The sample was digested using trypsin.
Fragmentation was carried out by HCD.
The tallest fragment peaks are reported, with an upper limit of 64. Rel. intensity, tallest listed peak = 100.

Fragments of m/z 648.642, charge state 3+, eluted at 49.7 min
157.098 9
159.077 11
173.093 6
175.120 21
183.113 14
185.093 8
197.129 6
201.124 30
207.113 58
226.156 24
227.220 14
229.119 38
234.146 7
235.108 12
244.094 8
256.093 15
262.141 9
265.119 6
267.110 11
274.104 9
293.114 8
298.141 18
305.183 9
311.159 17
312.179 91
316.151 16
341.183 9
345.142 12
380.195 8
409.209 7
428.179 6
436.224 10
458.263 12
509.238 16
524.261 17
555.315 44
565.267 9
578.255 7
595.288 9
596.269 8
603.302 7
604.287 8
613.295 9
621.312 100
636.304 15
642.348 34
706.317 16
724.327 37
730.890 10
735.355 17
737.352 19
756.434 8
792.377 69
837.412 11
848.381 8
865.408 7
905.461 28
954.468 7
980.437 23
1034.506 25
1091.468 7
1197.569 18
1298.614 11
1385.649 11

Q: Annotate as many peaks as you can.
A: int SA (159.077), int AT (173.093), y1 (175.120), a2 (201.124), b2 (229.119), int DSA-H2O (256.093), int TY (265.119), int DSA (274.104), int YE (293.114), b3-H2O (298.141), y5++ (311.159), y2 (312.179), b3 (316.151), int DSAA (345.142), y9-NH3++ (509.238), y4 (524.261), y5-H2O (603.302), y5-NH3 (604.287), y5 (621.312), y6 (735.355), y7 (792.377), y8 (905.461), y9 (1034.506), y10 (1197.569), y11 (1298.614), y12 (1385.649)

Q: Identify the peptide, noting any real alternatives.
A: IDSAATSTYEIGNPPDHR (0.99)

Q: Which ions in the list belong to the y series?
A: y1, y2, y4, y5, y6, y7, y8, y9, y10, y11 and y12.

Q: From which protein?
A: Low molecular weight phosphotyrosine protein phosphatase (acp1, A0A8M1P258), residues 42 to 59.

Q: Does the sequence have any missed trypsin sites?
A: Count: 0.

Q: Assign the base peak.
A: The ion observed at m/z 621.312 is y5. It represents the last 5 residues (PPDHR), charge 1+.